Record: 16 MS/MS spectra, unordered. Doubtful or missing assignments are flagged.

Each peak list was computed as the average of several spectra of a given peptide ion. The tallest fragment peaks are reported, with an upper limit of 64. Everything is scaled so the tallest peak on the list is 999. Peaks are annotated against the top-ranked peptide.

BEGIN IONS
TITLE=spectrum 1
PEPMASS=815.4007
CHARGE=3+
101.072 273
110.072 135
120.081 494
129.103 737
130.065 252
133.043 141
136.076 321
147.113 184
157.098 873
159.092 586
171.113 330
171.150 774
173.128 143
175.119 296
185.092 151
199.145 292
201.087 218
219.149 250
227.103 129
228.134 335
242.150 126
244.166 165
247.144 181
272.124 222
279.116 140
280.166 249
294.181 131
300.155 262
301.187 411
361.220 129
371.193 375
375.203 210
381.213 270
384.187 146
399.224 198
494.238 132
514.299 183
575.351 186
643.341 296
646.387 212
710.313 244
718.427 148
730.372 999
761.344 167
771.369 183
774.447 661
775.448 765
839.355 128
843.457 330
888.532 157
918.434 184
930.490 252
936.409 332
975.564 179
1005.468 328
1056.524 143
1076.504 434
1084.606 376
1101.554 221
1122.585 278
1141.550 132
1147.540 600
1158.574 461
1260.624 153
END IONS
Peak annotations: 129.103 a1+; 133.043 C(cam) immonium; 147.113 y1+; 157.098 b1+; 159.092 W immonium; 228.134 b2+; 244.166 y2+; 301.187 y3+; 399.224 int. PSLT; 514.299 y5+; 643.341 y6+; 730.372 y7+; 843.457 y8+; 930.490 y9+; 1101.554 y11+; 1141.550 y12-NH3+; 1158.574 y12+
Peptide matches:
  (+43.01)-LAPSLTLGC(+57.02)GSWGGNSISENVGPK | 0.99
PTMs: carbamylation on the N-terminus and carbamidomethylation on C9 | Species: Escherichia coli | Order taken from the database: P3-W12, G14-N15, N20-V21

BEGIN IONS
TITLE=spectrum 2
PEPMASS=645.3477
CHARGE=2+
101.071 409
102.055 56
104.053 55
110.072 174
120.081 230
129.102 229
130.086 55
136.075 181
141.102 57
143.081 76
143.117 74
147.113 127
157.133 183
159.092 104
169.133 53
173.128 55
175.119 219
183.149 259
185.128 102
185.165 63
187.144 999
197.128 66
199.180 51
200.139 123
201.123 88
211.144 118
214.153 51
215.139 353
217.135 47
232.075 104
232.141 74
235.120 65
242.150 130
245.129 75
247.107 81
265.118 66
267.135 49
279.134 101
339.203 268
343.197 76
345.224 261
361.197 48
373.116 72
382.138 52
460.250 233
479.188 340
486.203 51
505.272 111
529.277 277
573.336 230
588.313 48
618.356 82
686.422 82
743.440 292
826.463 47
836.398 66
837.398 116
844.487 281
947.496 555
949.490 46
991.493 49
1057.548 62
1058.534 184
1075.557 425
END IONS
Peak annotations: 101.071 Q immonium; 175.119 y1+; 187.144 a2+; 197.128 b2-H2O+; 214.153 int. LQ-CO; 215.139 b2+; 232.075 int. QC; 232.141 y2+; 242.150 int. LQ; 343.197 b3+; 345.224 y3+; 460.250 y4+; 529.277 y10-H2O++; 573.336 y5+; 686.422 y6+; 743.440 y7+; 844.487 y8+; 947.496 y9+; 1057.548 y10-H2O+; 1075.557 y10+
Peptide matches:
  TLQCTGLIDLGR | 0.99
PTMs: none | Order taken from the database: T1-L2

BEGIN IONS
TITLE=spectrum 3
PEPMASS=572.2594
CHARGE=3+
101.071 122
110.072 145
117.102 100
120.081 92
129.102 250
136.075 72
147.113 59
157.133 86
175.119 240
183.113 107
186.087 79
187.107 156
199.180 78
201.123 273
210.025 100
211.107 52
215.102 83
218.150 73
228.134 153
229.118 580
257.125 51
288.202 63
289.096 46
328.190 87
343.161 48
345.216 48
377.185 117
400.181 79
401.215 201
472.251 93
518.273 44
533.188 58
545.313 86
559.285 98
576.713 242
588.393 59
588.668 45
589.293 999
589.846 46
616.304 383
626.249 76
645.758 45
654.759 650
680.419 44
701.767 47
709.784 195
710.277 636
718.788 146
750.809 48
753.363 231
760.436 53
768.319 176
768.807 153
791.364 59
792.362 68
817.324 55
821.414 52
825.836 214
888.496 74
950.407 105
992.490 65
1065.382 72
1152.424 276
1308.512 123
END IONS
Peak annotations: 101.071 Q immonium; 110.072 H immonium; 175.119 y1+; 201.123 a2+; 211.107 b2-H2O+; 229.118 b2+; 328.190 b3+; 401.215 y3+; 472.251 y4+; 559.285 y5+
Peptide matches:
  IDVQGVSC(+57.02)HC(+57.02)SAPER | 0.90
PTMs: carbamidomethylation on C8 and carbamidomethylation on C10 | Order taken from the database: I1-D2, Q4-C10, P13-E14

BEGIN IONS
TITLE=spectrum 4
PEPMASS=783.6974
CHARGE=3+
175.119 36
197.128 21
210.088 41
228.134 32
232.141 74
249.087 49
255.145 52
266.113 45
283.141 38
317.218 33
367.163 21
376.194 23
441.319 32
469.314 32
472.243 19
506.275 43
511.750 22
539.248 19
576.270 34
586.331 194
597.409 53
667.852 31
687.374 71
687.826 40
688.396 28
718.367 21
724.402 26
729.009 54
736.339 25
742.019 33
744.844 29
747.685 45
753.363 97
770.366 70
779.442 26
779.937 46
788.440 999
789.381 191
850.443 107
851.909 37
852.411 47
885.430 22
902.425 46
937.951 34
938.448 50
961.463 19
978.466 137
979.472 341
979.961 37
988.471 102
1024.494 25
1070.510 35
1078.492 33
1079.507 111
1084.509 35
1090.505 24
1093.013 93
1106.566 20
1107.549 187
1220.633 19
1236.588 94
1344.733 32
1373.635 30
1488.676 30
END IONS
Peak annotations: 175.119 y1+; 376.194 y3+; 586.331 y5+; 687.374 y6+; 744.844 y12++; 850.443 y7+; 851.909 y14++; 852.411 y14++ 13C; 902.425 y15++; 937.951 y16++; 938.448 y16++ 13C; 961.463 y8-H2O+; 979.961 y17-NH3++; 988.471 y17++; 1090.505 y9-NH3+; 1107.549 y9+; 1236.588 y10+; 1373.635 y11+; 1488.676 y12+
Peptide matches:
  (+43.01)-MQATATTLDHEQEYTPINSR | 0.99
PTMs: carbamylation on the N-terminus | Species: Escherichia coli | Order taken from the database: M1-A3, T7-L8, Q12-E13, P16-I17, N18-S19

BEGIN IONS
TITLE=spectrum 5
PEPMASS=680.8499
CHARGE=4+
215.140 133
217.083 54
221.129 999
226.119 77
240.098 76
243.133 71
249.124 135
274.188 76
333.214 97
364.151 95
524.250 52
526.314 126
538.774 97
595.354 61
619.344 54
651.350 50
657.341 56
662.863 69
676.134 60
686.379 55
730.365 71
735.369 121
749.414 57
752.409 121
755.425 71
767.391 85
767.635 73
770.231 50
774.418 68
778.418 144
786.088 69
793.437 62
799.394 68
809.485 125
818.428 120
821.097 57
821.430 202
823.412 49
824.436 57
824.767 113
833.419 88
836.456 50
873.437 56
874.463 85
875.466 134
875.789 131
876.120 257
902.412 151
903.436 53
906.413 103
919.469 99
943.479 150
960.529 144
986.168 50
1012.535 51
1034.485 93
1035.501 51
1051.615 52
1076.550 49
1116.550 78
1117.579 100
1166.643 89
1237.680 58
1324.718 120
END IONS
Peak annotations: 221.129 a2+; 249.124 b2+; 333.214 y3+; 364.151 b3+; 595.354 y5+; 755.425 y14++; 809.485 y7+; 824.767 y23+++
Peptide matches:
  TFDTPTHPNSLALSADGK(+58.01)TLYVSVK | 0.90
PTMs: carboxymethylation on K18 | Species: Escherichia coli | Order taken from the database: T1-F2, T4-L11, A12-K18, T19-L20, Y21-V22, S23-K25

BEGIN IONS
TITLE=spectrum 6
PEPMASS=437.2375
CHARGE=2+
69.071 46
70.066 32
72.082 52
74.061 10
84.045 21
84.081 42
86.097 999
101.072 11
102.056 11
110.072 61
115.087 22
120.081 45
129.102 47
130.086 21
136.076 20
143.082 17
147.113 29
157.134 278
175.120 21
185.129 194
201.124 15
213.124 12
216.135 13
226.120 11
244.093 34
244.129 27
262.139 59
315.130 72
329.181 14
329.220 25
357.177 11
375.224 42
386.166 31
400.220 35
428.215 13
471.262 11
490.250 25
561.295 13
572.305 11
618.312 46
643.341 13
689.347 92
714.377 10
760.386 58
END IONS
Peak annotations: 84.081 K-NH3 immonium; 86.097 L/I immonium; 115.087 int. AA-CO; 129.102 y1-H2O+; 130.086 y1-NH3+; 143.082 int. AA; 147.113 y1+; 157.134 a2+; 185.129 b2+; 244.093 int. GAD; 244.129 y2-H2O+; 262.139 y2+; 315.130 int. AGAD; 357.177 int. GADI; 375.224 y3+; 490.250 y4+; 561.295 y5+; 618.312 y6+; 689.347 y7+; 760.386 y8+
Peptide matches:
  IAAGADIS(+27.99)K | 0.99
PTMs: formylation on S8 | Species: Escherichia coli | Order taken from the database: none

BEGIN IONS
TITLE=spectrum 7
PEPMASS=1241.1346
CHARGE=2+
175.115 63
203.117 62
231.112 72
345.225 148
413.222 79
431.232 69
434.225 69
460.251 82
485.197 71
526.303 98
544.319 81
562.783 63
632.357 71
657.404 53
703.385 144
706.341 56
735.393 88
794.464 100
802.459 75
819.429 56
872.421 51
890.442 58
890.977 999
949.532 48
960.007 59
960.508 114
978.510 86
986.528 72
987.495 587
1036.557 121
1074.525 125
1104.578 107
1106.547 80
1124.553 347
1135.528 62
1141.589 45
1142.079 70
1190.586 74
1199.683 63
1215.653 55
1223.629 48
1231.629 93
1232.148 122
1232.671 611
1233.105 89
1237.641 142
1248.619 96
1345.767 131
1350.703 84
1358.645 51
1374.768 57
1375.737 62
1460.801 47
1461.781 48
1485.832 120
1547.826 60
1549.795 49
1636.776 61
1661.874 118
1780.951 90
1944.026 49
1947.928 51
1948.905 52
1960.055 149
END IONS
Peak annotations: 431.232 int. PVSF; 632.357 y5+; 703.385 y6+; 706.341 b7+; 802.459 y7+; 819.429 b8+; 949.532 y8+; 960.508 y18++; 1036.557 y9+; 1142.079 y21++; 1215.653 y11-NH3+; 1231.629 b12-H2O+; 1232.148 precursor-H2O++; 1232.671 y11+; 1345.767 y12+; 1460.801 y13+; 1461.781 y13+ 13C; 1547.826 y14+
Peptide matches:
  VVTFDSGIN(+0.98)SDIPVSFVATNNRK | 0.99
PTMs: deamidation on N9 | Order taken from the database: T3-D5, S6-G7, P13-V14, T19-K23

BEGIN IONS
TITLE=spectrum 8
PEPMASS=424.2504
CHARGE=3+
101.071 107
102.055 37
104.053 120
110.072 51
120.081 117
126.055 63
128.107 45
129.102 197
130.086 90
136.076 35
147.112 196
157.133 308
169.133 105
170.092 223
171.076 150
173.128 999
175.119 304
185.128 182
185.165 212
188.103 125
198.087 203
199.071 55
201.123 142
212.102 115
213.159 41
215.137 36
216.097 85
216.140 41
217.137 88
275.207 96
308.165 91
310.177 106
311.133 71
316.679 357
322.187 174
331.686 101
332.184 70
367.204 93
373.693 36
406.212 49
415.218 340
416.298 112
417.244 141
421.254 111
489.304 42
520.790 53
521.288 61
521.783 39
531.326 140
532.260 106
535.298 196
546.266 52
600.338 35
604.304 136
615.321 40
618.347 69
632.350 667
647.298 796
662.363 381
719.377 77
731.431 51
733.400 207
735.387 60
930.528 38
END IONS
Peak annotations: 101.071 Q immonium; 102.055 E immonium; 129.102 y1-H2O+; 130.086 y1-NH3+; 147.112 y1+; 185.165 a2+; 213.159 b2+; 275.207 y2+; 489.304 y4+; 520.790 y9-H2O++; 521.288 y9-NH3++; 521.783 y9-NH3++ 13C; 600.338 y5-H2O+; 618.347 y5+; 731.431 y6+; 930.528 y8+
Peptide matches:
  LVQAQIEVDKK | 0.90
PTMs: none | Order taken from the database: L1-V2, A4-Q5, V8-D9

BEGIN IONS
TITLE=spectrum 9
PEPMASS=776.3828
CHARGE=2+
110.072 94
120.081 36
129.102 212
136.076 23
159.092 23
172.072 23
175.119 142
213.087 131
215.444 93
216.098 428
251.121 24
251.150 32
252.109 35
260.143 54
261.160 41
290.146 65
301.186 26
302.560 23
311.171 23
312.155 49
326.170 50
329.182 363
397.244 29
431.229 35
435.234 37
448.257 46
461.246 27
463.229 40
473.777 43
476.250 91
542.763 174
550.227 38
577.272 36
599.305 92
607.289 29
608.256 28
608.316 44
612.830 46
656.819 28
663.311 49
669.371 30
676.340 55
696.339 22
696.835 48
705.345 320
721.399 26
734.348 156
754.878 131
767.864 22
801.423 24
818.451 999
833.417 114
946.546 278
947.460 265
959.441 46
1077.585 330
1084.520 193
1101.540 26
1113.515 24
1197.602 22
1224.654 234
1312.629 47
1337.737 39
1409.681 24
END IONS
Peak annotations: 110.072 H immonium; 175.119 y1+; 290.146 y2+; 326.170 int. PDI; 463.229 int. PDIH; 542.763 y9++; 550.227 y4+; 577.272 int. PDIHN; 599.305 y10++; 656.819 y11++; 663.311 y5+; 676.340 int. PDIHNV; 696.339 y12-H2O++; 696.835 y12-NH3++; 705.345 y12++; 734.348 y6+; 767.864 precursor-NH3++; 833.417 y7+; 947.460 y8+; 1084.520 y9+; 1197.602 y10+; 1312.629 y11+; 1409.681 y12+
Peptide matches:
  (+43.01)-VPDIHNVALMEDR | 0.99
PTMs: carbamylation on the N-terminus | Species: Escherichia coli | Order taken from the database: M10-E11

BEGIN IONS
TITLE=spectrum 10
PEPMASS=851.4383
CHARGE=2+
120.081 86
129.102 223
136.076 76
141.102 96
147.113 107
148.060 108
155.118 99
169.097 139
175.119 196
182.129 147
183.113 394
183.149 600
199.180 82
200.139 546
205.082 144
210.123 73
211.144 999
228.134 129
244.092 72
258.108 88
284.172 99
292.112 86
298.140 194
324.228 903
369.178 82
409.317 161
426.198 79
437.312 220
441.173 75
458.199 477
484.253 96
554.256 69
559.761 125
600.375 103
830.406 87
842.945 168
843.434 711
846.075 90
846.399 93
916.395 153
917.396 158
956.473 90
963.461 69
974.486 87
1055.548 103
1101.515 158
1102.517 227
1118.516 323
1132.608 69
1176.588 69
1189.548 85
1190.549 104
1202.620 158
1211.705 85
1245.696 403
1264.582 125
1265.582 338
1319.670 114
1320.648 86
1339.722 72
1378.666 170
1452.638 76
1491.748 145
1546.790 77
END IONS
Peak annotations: 136.076 Y immonium; 148.060 y1+; 183.149 a2+; 205.082 y2+; 211.144 b2+; 292.112 y3+; 298.140 int. PEA; 324.228 b3+; 409.317 a4+; 437.312 b4+; 600.375 b5+; 842.945 precursor-NH3++; 917.396 y9+; 1102.517 y11+; 1265.582 y12+; 1339.722 b12+; 1378.666 y13+; 1491.748 y14+
Peptide matches:
  PLLIYGKPEAQ(+0.98)QASGE | 0.75
  PLLIYGKPEAQQ(+0.98)ASGE | 0.25
The fragments leave the site open.
Species: Escherichia coli

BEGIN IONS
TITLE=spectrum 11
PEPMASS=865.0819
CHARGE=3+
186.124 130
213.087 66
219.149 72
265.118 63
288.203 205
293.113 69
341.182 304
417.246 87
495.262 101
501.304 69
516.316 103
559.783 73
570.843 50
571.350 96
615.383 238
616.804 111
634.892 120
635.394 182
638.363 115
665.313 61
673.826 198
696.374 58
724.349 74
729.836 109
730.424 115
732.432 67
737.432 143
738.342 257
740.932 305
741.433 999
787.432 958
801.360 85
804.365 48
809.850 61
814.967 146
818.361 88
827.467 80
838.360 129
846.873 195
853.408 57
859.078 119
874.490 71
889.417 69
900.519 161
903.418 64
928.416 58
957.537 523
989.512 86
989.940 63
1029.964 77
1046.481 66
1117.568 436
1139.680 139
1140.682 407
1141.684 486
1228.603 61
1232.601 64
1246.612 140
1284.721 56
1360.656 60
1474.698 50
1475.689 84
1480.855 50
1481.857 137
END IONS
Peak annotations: 288.203 y2+; 417.246 y3+; 516.316 y4+; 615.383 y5+; 665.313 b11-H2O++; 729.836 b12-H2O++; 787.432 y7+; 809.850 b13-H2O++; 838.360 b14-H2O++; 859.078 precursor-H2O+++; 900.519 y8+; 928.416 y16++; 957.537 y9+; 989.940 b17++; 1046.481 y18++; 1117.568 y10+; 1228.603 y11-H2O+; 1246.612 y11+; 1360.656 y12+; 1474.698 y13+; 1475.689 y13+ 13C
Peptide matches:
  TTK(+58.01)LHVHDENNEC(+57.02)GIGDVVEIR | 0.99
PTMs: carboxymethylation on K3 and carbamidomethylation on C13 | Species: Escherichia coli | Order taken from the database: T1-L4, H5-V6, H7-E9, G16-D17, I21-R22

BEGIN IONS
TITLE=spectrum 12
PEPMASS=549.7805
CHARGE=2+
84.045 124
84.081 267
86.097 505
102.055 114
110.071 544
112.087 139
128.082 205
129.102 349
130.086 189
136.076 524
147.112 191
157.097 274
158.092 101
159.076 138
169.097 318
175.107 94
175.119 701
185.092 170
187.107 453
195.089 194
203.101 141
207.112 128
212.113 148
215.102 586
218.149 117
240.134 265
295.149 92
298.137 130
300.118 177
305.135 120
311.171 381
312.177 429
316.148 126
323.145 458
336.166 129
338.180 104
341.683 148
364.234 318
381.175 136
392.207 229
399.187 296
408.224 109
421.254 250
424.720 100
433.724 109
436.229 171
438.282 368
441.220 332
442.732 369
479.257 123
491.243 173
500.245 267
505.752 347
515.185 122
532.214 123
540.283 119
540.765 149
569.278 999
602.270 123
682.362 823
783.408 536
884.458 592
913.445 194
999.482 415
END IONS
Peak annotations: 84.045 E-H2O immonium; 86.097 L/I immonium; 102.055 E immonium; 110.071 H immonium; 112.087 R-NH3 immonium; 158.092 y1-NH3+; 175.107 int. TT-CO; 175.119 y1+; 185.092 int. TT-H2O; 187.107 a2+; 203.101 int. TT; 215.102 b2+; 295.149 y2-NH3+; 298.137 b3-H2O+; 312.177 y2+; 316.148 b3+; 341.683 y5++; 392.207 y6++; 399.187 b4-H2O+; 433.724 y7-H2O++; 441.220 y3+; 442.732 y7++; 491.243 y8-H2O++; 500.245 y8++; 569.278 y4+; 682.362 y5+; 783.408 y6+; 884.458 y7+; 999.482 y8+
Peptide matches:
  VDTTIQEHR | 0.99
PTMs: none | Species: Escherichia coli | Order taken from the database: none

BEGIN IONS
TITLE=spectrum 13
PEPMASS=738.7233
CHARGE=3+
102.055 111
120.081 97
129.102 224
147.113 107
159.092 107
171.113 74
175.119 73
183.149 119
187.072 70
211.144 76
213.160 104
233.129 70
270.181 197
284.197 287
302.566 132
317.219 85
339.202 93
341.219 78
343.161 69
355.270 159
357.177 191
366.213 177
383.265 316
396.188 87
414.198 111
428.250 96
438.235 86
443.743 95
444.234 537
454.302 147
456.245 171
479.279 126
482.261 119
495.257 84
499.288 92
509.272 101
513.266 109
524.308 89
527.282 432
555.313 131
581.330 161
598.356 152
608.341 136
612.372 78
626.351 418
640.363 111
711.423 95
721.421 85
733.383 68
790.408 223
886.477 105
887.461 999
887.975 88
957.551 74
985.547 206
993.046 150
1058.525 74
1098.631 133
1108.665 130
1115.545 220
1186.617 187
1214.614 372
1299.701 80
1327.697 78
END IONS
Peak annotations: 102.055 E immonium; 120.081 F immonium; 129.102 y1-H2O+; 147.113 y1+; 159.092 W immonium; 270.181 int. GVI; 317.219 y3+; 428.250 y4-H2O+; 444.234 y8++; 733.383 y6+; 790.408 y7+; 887.461 y8+; 887.975 y16++; 993.046 y18++; 1058.525 b9+; 1115.545 b10+; 1186.617 a11+; 1214.614 b11+; 1299.701 a12+; 1327.697 b12+
Peptide matches:
  (+43.01)-GEPLSFRLDGVIPGWTEGLK | 0.99
PTMs: carbamylation on the N-terminus | Species: Escherichia coli | Order taken from the database: G1-E2, P3-L4, S5-D9, W15-E17, G18-L19

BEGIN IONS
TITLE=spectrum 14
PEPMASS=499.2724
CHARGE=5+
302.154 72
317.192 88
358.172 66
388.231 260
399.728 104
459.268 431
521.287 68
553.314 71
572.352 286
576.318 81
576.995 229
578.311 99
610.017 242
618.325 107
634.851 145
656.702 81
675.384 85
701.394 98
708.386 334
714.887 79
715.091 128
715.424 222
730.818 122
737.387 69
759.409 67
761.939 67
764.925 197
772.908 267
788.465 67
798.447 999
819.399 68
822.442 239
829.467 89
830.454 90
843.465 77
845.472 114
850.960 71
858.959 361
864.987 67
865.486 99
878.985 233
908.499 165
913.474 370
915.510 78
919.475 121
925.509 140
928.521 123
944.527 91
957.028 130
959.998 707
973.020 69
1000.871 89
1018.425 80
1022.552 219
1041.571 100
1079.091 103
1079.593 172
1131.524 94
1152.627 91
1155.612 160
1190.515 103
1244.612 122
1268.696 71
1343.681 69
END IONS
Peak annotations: 317.192 y3+; 358.172 int. NKD; 388.231 y4+; 399.728 y8++; 459.268 y5+; 521.287 y10++; 572.352 y6+; 578.311 y11++; 634.851 y12++; 701.394 y7+; 708.386 y13++; 764.925 y14++; 798.447 y8+; 913.474 y9+; 1041.571 y10+; 1155.612 y11+; 1268.696 y12+
Peptide matches:
  LAKNYAVGM(+15.99)LFLNKDPELAAAAR | 0.99
PTMs: oxidation on M9 | Species: Escherichia coli | Order taken from the database: L1-M9, A21-R23

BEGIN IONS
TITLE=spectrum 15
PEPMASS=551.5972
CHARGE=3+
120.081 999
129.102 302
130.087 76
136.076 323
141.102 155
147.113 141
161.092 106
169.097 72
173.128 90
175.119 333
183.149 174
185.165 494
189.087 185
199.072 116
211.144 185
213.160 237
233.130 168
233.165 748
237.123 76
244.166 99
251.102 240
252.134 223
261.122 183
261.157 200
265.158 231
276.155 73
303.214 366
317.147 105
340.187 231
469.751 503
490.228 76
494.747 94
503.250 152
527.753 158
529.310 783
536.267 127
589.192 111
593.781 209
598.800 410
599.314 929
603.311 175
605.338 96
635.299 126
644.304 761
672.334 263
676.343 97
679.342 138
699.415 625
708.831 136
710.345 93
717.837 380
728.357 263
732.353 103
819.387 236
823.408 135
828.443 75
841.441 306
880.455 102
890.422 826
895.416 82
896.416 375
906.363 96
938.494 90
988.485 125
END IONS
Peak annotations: 120.081 F immonium; 175.119 y1+; 233.165 a2+; 261.157 b2+; 265.158 y4++; 303.214 y2+; 340.187 int. LPE; 494.747 y8++; 529.310 y4+; 699.415 y6+; 988.485 y8+
Peptide matches:
  LFT(+57.02)DMC(+57.02)EGLPEKR | 0.99
PTMs: carbamidomethylation on T3 and carbamidomethylation on C6 | Species: Escherichia coli | Order taken from the database: L1-F2, T3-M5, C6-E7, G8-L9, P10-E11

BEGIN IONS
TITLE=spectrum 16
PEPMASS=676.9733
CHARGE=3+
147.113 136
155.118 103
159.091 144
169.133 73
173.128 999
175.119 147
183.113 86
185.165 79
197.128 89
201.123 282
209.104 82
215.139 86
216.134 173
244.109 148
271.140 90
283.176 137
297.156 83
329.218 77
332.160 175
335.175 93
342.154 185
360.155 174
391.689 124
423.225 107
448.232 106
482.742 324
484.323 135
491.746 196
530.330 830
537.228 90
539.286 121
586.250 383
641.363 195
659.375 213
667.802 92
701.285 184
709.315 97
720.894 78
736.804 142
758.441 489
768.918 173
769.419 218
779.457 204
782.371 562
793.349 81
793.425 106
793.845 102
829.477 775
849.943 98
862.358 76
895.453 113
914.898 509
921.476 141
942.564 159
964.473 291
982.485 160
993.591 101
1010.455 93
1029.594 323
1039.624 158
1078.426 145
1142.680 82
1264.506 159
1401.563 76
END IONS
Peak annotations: 147.113 y1+; 159.091 W immonium; 173.128 a2+; 183.113 b2-H2O+; 201.123 b2+; 335.175 y3+; 537.228 y5+; 701.285 y11++; 736.804 y12++; 793.349 y13++; 793.845 y13++ 13C; 862.358 y7+; 914.898 y15++; 1078.426 y9+; 1264.506 y10+; 1401.563 y11+
Peptide matches:
  TVGWIAHWSEM(+57.02)HSDGMK | 0.65
  TVGWIAHWSEMH(+57.02)SDGMK | 0.30
The fragments leave the site open.
Species: Escherichia coli

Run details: The sample was prepared from Escherichia coli. The technique used to fragment the peptides was HCD.